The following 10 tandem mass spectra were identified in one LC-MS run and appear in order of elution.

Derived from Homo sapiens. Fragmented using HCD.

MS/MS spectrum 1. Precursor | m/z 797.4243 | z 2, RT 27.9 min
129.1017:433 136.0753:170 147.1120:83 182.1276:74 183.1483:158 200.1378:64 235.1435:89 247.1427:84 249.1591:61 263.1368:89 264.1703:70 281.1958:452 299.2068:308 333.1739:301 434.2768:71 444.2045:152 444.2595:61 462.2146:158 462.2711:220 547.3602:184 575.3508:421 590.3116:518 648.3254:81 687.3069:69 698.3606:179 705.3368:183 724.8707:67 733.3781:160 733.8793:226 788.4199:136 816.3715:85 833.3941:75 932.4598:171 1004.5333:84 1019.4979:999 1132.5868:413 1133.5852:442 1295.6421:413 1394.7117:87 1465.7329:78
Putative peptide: KAVYISVQDKEGEK, 0.99
Interpreted peaks: y1-H2O = 129.1017 | Imm-Y = 136.0753 | y1 = 147.1120 | b2-H2O = 182.1276 | b2 = 200.1378 | internal VY-CO = 235.1435 | internal VY = 263.1368 | b3-H2O = 281.1958 | b3 = 299.2068 | y3 = 333.1739 | a4 = 434.2768 | y4-H2O = 444.2045 | b4-H2O = 444.2595 | y4 = 462.2146 | b4 = 462.2711 | a5 = 547.3602 | b5 = 575.3508 | y5 = 590.3116 | y11(2+) = 648.3254 | y6 = 705.3368 | y13-NH3(2+) = 724.8707 | y13(2+) = 733.3781 | y13(2+) M+1 = 733.8793 | p-H2O(2+) = 788.4199 | y7-NH3 = 816.3715 | y7 = 833.3941 | y8 = 932.4598 | b9 = 1004.5333 | y9 = 1019.4979 | y10 = 1132.5868 | y10 M+1 = 1133.5852 | y11 = 1295.6421 | y12 = 1394.7117 | y13 = 1465.7329

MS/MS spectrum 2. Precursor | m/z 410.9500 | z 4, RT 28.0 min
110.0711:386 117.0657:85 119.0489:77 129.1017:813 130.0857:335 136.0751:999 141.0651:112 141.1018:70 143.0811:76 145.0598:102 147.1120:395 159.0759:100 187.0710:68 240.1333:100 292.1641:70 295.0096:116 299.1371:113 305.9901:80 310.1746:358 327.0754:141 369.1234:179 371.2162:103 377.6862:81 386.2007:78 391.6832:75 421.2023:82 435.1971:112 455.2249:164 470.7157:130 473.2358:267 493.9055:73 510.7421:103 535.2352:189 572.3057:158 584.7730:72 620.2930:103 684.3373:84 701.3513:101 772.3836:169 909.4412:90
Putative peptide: (carb)-AMRAMQHAEVYYK, 0.90
Interpreted peaks: Imm-H = 110.0711 | y1-H2O = 129.1017 | y1-NH3 = 130.0857 | Imm-Y = 136.0751 | y1 = 147.1120 | y2-H2O = 292.1641 | y2 = 310.1746 | y6-H2O(2+) = 377.6862 | b7(2+) = 435.1971 | y7(2+) = 455.2249 | b8(2+) = 470.7157 | y8-NH3(2+) = 510.7421 | b9(2+) = 535.2352 | y4 = 572.3057 | b10(2+) = 584.7730 | y10(2+) = 620.2930 | y5 = 701.3513 | y6 = 772.3836 | y7 = 909.4412

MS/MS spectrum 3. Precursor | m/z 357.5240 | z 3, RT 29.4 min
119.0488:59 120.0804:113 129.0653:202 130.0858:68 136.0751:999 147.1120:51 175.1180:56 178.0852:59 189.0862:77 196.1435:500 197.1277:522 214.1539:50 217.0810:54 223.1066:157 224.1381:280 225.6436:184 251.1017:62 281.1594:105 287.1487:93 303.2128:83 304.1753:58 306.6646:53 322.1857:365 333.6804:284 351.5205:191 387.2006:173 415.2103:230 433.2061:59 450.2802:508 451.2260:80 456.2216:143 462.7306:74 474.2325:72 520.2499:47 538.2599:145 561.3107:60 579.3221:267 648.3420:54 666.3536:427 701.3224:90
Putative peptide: QIYSEFRK, 0.99
Interpreted peaks: Imm-F = 120.0804 | y1-NH3 = 130.0858 | Imm-Y = 136.0751 | y1 = 147.1120 | internal SE-CO = 189.0862 | a2 = 214.1539 | internal SE = 217.0810 | internal YS-CO = 223.1066 | b2-H2O = 224.1381 | y3(2+) = 225.6436 | internal YS = 251.1017 | y4-H2O(2+) = 281.1594 | y2 = 303.2128 | internal FR = 304.1753 | y5(2+) = 333.6804 | p-H2O(3+) = 351.5205 | b3-H2O = 387.2006 | y6(2+) = 415.2103 | y3 = 450.2802 | b7(2+) = 462.7306 | b4-H2O = 474.2325 | internal SEFR = 520.2499 | y4-H2O = 561.3107 | y4 = 579.3221 | y5-H2O = 648.3420 | y5 = 666.3536

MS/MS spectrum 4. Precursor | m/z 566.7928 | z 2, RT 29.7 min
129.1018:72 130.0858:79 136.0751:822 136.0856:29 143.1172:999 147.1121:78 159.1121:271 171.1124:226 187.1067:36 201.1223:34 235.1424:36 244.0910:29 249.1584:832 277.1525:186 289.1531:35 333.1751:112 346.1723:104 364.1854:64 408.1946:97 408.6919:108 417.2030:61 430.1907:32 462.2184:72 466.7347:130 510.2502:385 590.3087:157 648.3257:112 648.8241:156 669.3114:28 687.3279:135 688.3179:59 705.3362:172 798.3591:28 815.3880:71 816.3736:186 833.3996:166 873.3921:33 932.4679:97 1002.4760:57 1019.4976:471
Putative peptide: ISVQDKEGEK, 0.99
Interpreted peaks: y1-H2O = 129.1018 | y1-NH3 = 130.0858 | y1 = 147.1121 | b2 = 201.1223 | y3 = 333.1751 | y7-H2O(2+) = 408.1946 | y7-NH3(2+) = 408.6919 | y7(2+) = 417.2030 | internal SVQD = 430.1907 | y4 = 462.2184 | y8(2+) = 466.7347 | y9(2+) = 510.2502 | y5 = 590.3087 | y6-H2O = 687.3279 | y6-NH3 = 688.3179 | y6 = 705.3362 | y7-H2O = 815.3880 | y7-NH3 = 816.3736 | y7 = 833.3996 | y8 = 932.4679 | y9-NH3 = 1002.4760 | y9 = 1019.4976

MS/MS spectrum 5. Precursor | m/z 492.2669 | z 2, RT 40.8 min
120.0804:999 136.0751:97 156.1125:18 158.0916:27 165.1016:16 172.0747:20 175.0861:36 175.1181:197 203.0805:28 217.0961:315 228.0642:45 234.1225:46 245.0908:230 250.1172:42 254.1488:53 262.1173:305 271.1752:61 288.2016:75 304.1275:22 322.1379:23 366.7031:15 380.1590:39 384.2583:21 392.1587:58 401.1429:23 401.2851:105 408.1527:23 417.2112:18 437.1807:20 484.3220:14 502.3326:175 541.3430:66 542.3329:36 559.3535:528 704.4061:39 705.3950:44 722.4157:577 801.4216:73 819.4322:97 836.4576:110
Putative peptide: FNYGTLLR, 0.99
Interpreted peaks: Imm-F = 120.0804 | Imm-Y = 136.0751 | y1-NH3 = 158.0916 | y1 = 175.1181 | a2 = 234.1225 | b2-NH3 = 245.0908 | b2 = 262.1173 | y2-NH3 = 271.1752 | y2 = 288.2016 | internal YGT-H2O = 304.1275 | internal YGT = 322.1379 | y3-NH3 = 384.2583 | y3 = 401.2851 | b3-NH3 = 408.1527 | y4-H2O = 484.3220 | y4 = 502.3326 | y5-H2O = 541.3430 | y5 = 559.3535 | y6-H2O = 704.4061 | y6-NH3 = 705.3950 | y6 = 722.4157 | y7-NH3 = 819.4322 | y7 = 836.4576

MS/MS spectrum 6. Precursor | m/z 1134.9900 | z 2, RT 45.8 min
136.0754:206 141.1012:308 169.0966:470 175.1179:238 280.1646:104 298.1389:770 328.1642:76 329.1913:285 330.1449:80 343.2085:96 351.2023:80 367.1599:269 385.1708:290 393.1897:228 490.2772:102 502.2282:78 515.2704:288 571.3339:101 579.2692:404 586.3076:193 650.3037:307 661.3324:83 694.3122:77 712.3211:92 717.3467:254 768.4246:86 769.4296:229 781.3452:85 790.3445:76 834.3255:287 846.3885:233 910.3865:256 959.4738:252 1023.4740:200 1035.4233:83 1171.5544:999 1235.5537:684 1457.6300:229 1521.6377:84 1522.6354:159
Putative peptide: SLPAESYGNDPDIEMAWAM(ox)R, 0.90
Interpreted peaks: Imm-Y = 136.0754 | y1 = 175.1179 | b3-H2O = 280.1646 | internal PAE = 298.1389 | y3-CH4SO = 329.1913 | b4-H2O = 351.2023 | internal PAES = 385.1708 | y3 = 393.1897 | y4-CH4SO = 515.2704 | y4 = 579.2692 | y5-CH4SO = 586.3076 | y5 = 650.3037 | y6-CH4SO = 717.3467 | y6 = 781.3452 | y7-CH4SO = 846.3885 | y7 = 910.3865 | y8-CH4SO = 959.4738 | y8 = 1023.4740 | y10-CH4SO = 1171.5544 | y10 = 1235.5537 | y13 = 1521.6377

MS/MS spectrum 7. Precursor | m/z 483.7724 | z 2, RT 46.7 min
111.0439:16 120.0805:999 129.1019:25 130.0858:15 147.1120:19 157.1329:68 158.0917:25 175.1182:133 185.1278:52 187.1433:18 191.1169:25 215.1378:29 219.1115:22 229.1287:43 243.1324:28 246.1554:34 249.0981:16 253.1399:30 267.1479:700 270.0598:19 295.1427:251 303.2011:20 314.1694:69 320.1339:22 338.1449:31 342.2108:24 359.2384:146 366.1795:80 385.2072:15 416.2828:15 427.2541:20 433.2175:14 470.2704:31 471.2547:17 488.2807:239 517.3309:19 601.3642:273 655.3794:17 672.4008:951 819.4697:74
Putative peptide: FFAIEIAR, 0.99
Interpreted peaks: Imm-F = 120.0805 | internal AI-CO = 157.1329 | y1-NH3 = 158.0917 | y1 = 175.1182 | internal AI = 185.1278 | internal FA-CO = 191.1169 | internal IE-CO = 215.1378 | internal FA = 219.1115 | y2-NH3 = 229.1287 | internal IE = 243.1324 | y2 = 246.1554 | a2 = 267.1479 | b2 = 295.1427 | internal AIE = 314.1694 | y3-NH3 = 342.2108 | y3 = 359.2384 | b3 = 366.1795 | internal AIEI = 427.2541 | y4-H2O = 470.2704 | y4-NH3 = 471.2547 | y4 = 488.2807 | y5 = 601.3642 | y6-NH3 = 655.3794 | y6 = 672.4008 | y7 = 819.4697

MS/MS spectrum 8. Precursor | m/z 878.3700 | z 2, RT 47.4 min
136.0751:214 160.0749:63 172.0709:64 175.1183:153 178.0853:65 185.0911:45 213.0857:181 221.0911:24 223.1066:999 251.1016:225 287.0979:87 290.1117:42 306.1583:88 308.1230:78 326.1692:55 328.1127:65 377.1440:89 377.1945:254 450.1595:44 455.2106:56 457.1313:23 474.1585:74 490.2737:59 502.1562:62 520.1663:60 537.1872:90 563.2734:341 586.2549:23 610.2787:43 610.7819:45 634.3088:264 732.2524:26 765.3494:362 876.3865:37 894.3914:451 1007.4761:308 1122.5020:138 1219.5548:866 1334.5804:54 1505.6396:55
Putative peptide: SYGNDPDIEMAWAMR, 0.99
Interpreted peaks: Imm-Y = 136.0751 | internal GN = 172.0709 | y1 = 175.1183 | internal DP-CO = 185.0911 | internal DP = 213.0857 | internal YG = 221.0911 | a2 = 223.1066 | b2 = 251.1016 | internal GND = 287.0979 | b3-H2O = 290.1117 | y2 = 306.1583 | b3 = 308.1230 | internal PDI = 326.1692 | internal DPD = 328.1127 | y3 = 377.1945 | internal YGND = 450.1595 | internal PDIE = 455.2106 | b5-NH3 = 520.1663 | b5 = 537.1872 | y4 = 563.2734 | internal PDIEM = 586.2549 | y10(2+) = 610.2787 | y10(2+) M+1 = 610.7819 | y5 = 634.3088 | y6 = 765.3494 | y7-H2O = 876.3865 | y7 = 894.3914 | y8 = 1007.4761 | y9 = 1122.5020 | y10 = 1219.5548 | y11 = 1334.5804 | y13 = 1505.6396

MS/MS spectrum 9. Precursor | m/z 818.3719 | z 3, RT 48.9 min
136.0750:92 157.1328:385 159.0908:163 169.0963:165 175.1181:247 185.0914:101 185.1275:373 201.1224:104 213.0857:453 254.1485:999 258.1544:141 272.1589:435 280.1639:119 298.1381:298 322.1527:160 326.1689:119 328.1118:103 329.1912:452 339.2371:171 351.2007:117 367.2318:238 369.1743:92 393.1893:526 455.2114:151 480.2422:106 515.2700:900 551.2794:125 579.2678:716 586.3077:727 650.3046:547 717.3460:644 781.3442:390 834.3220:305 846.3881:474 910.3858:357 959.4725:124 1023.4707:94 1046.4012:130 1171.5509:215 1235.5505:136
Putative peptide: ALSLPAESYGNDPDIEMAWAM(ox)R, 0.99
Interpreted peaks: Imm-Y = 136.0750 | a2 = 157.1328 | Imm-W = 159.0908 | internal PA = 169.0963 | y1 = 175.1181 | internal DP-CO = 185.0914 | b2 = 185.1275 | internal LS = 201.1224 | internal DP = 213.0857 | b3-H2O = 254.1485 | y2-CH4SO = 258.1544 | b3 = 272.1589 | internal PAE = 298.1381 | y2 = 322.1527 | internal PDI = 326.1689 | internal DPD = 328.1118 | y3-CH4SO = 329.1912 | b4-H2O = 367.2318 | y3 = 393.1893 | internal PDIE = 455.2114 | y4-CH4SO = 515.2700 | y4 = 579.2678 | y5-CH4SO = 586.3077 | y5 = 650.3046 | y6-CH4SO = 717.3460 | y6 = 781.3442 | y7-CH4SO = 846.3881 | y7 = 910.3858 | y8-CH4SO = 959.4725 | y8 = 1023.4707 | y10-CH4SO = 1171.5509 | y10 = 1235.5505

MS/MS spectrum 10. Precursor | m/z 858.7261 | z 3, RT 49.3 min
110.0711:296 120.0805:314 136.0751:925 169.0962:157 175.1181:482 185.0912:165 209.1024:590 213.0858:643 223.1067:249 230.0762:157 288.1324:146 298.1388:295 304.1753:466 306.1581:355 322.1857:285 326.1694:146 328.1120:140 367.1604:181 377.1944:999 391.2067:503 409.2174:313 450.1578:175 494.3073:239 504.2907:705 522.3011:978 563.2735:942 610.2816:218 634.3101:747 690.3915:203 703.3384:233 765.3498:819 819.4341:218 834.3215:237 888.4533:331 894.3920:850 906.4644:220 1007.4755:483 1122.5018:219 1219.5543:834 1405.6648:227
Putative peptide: HALSLPAESYGNDPDIEMAWAMR, 0.99
Interpreted peaks: Imm-H = 110.0711 | Imm-Y = 136.0751 | internal PA = 169.0962 | y1 = 175.1181 | internal DP-CO = 185.0912 | b2 = 209.1024 | internal DP = 213.0858 | internal ND = 230.0762 | internal PAE = 298.1388 | b3-H2O = 304.1753 | y2 = 306.1581 | b3 = 322.1857 | internal PDI = 326.1694 | internal DPD = 328.1120 | y3 = 377.1944 | b4-H2O = 391.2067 | b4 = 409.2174 | internal YGND = 450.1578 | a5 = 494.3073 | b5-H2O = 504.2907 | b5 = 522.3011 | y4 = 563.2735 | y10(2+) = 610.2816 | y5 = 634.3101 | b7 = 690.3915 | y6 = 765.3498 | b8 = 819.4341 | b9-H2O = 888.4533 | y7 = 894.3920 | b9 = 906.4644 | y8 = 1007.4755 | y9 = 1122.5018 | y10 = 1219.5543